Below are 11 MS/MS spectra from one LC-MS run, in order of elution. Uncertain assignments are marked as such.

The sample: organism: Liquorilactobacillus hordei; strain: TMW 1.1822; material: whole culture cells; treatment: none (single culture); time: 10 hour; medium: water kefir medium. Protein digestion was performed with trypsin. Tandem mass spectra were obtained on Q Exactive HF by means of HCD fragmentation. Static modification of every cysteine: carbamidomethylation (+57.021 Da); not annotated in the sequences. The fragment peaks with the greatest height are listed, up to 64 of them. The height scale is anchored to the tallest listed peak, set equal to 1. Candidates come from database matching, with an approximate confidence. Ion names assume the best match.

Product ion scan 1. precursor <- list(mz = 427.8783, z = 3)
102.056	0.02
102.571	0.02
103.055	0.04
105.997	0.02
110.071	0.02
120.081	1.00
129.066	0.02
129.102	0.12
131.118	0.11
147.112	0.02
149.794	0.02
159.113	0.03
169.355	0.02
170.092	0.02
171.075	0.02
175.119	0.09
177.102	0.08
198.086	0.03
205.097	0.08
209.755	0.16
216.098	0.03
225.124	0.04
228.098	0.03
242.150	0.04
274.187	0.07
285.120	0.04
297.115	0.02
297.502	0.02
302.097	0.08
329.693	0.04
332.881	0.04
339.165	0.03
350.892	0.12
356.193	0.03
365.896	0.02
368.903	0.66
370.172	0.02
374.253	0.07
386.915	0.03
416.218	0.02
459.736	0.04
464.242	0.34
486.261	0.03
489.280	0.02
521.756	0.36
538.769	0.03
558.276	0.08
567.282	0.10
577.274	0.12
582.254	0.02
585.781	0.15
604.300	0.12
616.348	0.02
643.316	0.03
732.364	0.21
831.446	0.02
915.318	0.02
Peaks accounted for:
120.08	F immonium
175.12	y1
177.10	a2
198.09	internal-GGT-H2O
205.10	b2
216.10	internal-GGT
374.25	y3
416.22	y7++
459.74	y8++
489.28	y4
538.77	y10++
558.28	y11-H2O++
567.28	y11++
604.30	y5
732.36	y6
831.45	y7
Top hit: FGGTSVQDDKAR at M+1
Confidence in the match: confident, 99%
Formula: C53H85N17O20
Share of listed intensity explained: 40%
Cleavages seen: 9 of 11
Precursor neutral mass: 1280.613 Da (M+1 peak)
Order not fixed by the main ion series: G3-T4, K10-A11

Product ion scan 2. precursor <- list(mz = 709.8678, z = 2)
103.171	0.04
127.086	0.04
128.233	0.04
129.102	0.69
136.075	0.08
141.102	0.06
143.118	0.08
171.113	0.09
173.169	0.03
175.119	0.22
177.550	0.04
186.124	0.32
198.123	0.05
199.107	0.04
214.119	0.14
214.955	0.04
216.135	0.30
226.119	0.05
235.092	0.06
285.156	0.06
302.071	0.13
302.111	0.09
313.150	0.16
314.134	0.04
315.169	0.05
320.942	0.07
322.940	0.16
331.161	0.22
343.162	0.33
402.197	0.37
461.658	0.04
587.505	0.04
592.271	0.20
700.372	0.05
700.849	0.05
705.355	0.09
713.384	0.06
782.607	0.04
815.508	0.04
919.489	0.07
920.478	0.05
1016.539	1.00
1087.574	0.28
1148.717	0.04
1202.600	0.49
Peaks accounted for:
175.12	y1
198.12	b2-H2O
199.11	b2-NH3
216.14	b2
313.15	b3-H2O
314.13	b3-NH3
315.17	internal-KDA
331.16	b3
402.20	b4
592.27	y5
700.37	parent-H2O++
700.85	parent-NH3++
705.36	y6
713.38	b7
919.49	y8
1016.54	y9
1087.57	y10
1202.60	y11
Top hit: SKDAPTLITNSDR at M+1
Confidence in the match: confident, 99%
Formula: C58H100N18O23
Share of listed intensity explained: 56%
Cleavages seen: 7 of 12
Precursor neutral mass: 1417.721 Da (M+1 peak)
Order not fixed by the main ion series: S1-K2, T6-L7, T9-D12

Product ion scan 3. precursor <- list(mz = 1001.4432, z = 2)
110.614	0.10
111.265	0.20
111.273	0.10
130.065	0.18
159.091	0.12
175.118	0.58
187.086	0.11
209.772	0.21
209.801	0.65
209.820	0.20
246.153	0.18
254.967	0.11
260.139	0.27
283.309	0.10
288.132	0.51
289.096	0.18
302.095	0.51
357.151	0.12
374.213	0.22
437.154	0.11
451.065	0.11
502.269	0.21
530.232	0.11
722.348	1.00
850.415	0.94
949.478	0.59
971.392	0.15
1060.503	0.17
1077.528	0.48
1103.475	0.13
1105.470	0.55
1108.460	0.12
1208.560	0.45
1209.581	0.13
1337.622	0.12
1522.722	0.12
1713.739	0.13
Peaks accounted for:
159.09	W immonium
175.12	y1
246.15	y2
260.14	a2
288.13	b2
289.10	internal-CQ
357.15	b3-H2O
374.21	y3
502.27	y4
722.35	y6
850.42	y7
949.48	y8
1060.50	y9-NH3
1077.53	y9
1208.56	y10
Top hit: TWSECQMQVQGYQQAR at M+2
Confidence in the match: leaning, 80%
Alternatives: TWSECQ(deam)MQVQGYQQAR at M+1 [doubtful, 20%]
Precursor neutral mass: 2000.872 Da (M+2 peak)

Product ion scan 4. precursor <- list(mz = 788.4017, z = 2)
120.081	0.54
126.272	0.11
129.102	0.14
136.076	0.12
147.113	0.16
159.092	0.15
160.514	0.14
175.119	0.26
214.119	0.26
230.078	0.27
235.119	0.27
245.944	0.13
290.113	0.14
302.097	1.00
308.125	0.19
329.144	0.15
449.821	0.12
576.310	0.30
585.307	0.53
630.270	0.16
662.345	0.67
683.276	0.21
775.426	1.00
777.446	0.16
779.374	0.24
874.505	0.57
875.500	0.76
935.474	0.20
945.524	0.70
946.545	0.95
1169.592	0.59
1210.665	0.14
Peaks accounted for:
129.10	y1-H2O
147.11	y1
159.09	W immonium
214.12	b2
329.14	b3
662.35	y6
683.28	b6-NH3
775.43	y7
874.51	y8
945.52	y9
Top hit: VNDNWAVLSTQQAK at M+2
Confidence in the match: fairly confident, 95%
Formula: C68H108N20O23
Share of listed intensity explained: 35%
Cleavages seen: 7 of 13
Precursor neutral mass: 1574.789 Da (M+2 peak)
Order not fixed by the main ion series: V1-N2, N4-W5, S9-A13

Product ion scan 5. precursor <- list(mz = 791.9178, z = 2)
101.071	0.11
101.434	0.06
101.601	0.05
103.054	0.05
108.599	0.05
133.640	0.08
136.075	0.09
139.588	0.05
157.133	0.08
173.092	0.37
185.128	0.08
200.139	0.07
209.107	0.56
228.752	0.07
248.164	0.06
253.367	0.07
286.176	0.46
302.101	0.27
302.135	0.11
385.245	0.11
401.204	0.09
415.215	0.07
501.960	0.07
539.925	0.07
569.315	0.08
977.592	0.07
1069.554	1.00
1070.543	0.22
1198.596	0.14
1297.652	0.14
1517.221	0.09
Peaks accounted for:
157.13	internal-AI-CO
173.09	b2
185.13	internal-AI
286.18	b3
385.25	b4
1069.55	y11
1198.60	y12
Top hit: TAIVEPEGSILN(deam)GGPK
Confidence in the match: leaning, 70%
Alternatives: another sequence or form [doubtful, 30%]
Precursor neutral mass: 1581.821 Da

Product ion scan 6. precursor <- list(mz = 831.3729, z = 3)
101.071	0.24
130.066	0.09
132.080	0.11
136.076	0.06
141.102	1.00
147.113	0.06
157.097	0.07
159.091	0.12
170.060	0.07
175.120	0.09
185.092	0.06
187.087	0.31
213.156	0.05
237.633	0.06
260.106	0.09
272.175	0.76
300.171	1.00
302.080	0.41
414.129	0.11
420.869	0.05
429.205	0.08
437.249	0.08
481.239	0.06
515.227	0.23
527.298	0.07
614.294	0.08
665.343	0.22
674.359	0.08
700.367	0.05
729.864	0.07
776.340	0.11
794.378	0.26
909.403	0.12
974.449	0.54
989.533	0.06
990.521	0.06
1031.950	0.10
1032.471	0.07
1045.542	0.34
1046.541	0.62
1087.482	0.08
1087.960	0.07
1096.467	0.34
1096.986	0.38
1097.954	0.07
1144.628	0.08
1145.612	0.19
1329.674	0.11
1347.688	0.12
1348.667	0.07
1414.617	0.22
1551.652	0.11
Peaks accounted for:
136.08	Y immonium
159.09	W immonium
175.12	y1
272.18	a2
300.17	b2
429.21	b3
437.25	y3
776.34	y13++
794.38	y7
909.40	y8
974.45	y17++
1031.95	y18++
1087.48	y19-H2O++
1087.96	y19-NH3++
1096.47	y19++
1414.62	y12
1551.65	y13
Top hit: LWEDPEAVHYDNLDGNADVYR at M+1
Confidence in the match: fairly confident, 90%
Formula: C110H155N29O38
Share of listed intensity explained: 42%
Cleavages seen: 9 of 20
Precursor neutral mass: 2491.097 Da (M+1 peak)
Order not fixed by the main ion series: L1-W2, P5-V8, Y10-L13, G15-D18, V19-Y20

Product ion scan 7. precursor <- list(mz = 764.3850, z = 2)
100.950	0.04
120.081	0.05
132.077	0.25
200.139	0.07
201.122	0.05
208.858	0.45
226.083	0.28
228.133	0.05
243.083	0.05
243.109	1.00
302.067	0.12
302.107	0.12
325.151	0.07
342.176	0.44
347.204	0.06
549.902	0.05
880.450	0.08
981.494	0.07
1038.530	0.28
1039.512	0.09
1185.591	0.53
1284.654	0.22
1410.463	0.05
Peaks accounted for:
120.08	F immonium
200.14	internal-QV-CO
226.08	b2-NH3
228.13	internal-QV
243.11	b2
325.15	b3-NH3
342.18	b3
347.20	y3
880.45	y8
981.49	y9
1038.53	y10
1185.59	y11
1284.65	y12
Top hit: NQVFGTGTFLDTAR at M+1
Confidence in the match: fairly confident, 90%
Formula: C67H103N19O22
Share of listed intensity explained: 72%
Cleavages seen: 6 of 13
Precursor neutral mass: 1526.755 Da (M+1 peak)
Order not fixed by the main ion series: N1-Q2, G7-D11, T12-R14

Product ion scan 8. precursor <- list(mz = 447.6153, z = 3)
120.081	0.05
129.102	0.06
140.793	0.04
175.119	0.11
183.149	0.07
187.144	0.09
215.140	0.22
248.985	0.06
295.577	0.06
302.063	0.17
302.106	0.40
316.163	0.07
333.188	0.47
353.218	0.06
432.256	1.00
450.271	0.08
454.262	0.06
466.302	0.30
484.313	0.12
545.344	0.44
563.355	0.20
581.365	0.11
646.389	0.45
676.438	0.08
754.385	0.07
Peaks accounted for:
175.12	y1
215.14	a2
316.16	y3-NH3
333.19	y3
353.22	b3-H2O
432.26	y4
466.30	b4-H2O
484.31	b4
545.34	y5
563.36	b5-H2O
581.37	b5
646.39	y6
676.44	b6-H2O
Top hit: EIKIPITLVSAR at M+1
Confidence in the match: confident, 99%
Formula: C61H110N16O17
Share of listed intensity explained: 75%
Cleavages seen: 7 of 11
Precursor neutral mass: 1339.824 Da (M+1 peak)
Order not fixed by the main ion series: E1-I4, S10-A11

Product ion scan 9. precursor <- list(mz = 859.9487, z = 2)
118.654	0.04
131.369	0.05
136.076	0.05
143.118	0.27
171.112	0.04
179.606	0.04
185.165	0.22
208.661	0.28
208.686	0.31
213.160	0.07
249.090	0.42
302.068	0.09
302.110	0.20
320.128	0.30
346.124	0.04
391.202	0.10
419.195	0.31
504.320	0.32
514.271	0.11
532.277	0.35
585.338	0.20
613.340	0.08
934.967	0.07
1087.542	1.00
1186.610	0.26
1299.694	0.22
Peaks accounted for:
143.12	internal-AV-CO
171.11	internal-AV
185.17	internal-VL-CO
213.16	internal-VL
249.09	b2
320.13	b3
391.20	a4
419.20	b4
504.32	y4
514.27	b5-H2O
532.28	b5
613.34	b6-H2O
1087.54	y10
1186.61	y11
1299.69	y12
Top hit: M(ox)TAVLVPDENGAPLFK at M+1
Confidence in the match: fairly confident, 90%
Formula: C77H124N18O24S
Share of listed intensity explained: 75%
Cleavages seen: 6 of 15
Precursor neutral mass: 1717.883 Da (M+1 peak)
Order not fixed by the main ion series: M1-T2, P7-A12, P13-K16

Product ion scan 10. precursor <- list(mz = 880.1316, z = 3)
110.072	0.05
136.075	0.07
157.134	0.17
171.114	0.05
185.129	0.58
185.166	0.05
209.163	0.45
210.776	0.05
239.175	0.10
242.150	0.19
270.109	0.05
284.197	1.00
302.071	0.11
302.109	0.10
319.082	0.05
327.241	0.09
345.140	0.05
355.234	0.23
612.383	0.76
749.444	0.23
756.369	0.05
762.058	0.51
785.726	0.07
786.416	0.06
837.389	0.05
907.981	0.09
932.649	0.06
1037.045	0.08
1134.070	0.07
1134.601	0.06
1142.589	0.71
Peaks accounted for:
110.07	H immonium
136.08	Y immonium
157.13	a2
171.11	internal-AV
185.13	b2
242.15	internal-AVA
270.11	internal-PN(deam)G
284.20	b3
327.24	a4
355.23	b4
612.38	y5
749.44	y6
907.98	y16++
1134.07	y21-NH3++
1142.59	y21++
Top hit: LAVAPN(deam)GSISYINDTTASLHPIINR
Confidence in the match: leaning, 80%
Alternatives: LAVAPNGSISYIN(deam)DTTASLHPIINR [doubtful, 10%]
Precursor neutral mass: 2637.373 Da

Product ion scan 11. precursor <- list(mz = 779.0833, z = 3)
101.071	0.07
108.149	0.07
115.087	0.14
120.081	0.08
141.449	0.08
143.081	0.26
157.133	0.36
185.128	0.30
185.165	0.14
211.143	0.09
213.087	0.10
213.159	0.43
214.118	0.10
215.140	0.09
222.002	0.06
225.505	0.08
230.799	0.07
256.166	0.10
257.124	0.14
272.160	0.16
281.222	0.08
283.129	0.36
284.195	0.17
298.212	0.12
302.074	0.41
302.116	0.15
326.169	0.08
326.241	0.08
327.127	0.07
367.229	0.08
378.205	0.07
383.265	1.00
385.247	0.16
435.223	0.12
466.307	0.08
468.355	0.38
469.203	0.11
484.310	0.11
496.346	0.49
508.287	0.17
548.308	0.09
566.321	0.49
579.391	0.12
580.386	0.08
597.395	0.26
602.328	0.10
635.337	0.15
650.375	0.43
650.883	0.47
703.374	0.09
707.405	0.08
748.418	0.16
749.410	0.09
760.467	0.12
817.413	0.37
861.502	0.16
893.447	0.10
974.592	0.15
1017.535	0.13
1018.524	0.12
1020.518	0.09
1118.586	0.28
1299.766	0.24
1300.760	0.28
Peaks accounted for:
101.07	a1
213.09	b2-NH3
602.33	y6
703.37	y7
817.41	y8
893.45	b8
1017.54	y10
1118.59	y11
Top hit: QTAIEHNVPLLTSLNTADALGR at M+1
Confidence in the match: leaning, 80%
Alternatives: another sequence or form [doubtful, 20%]
Precursor neutral mass: 2334.228 Da (M+1 peak)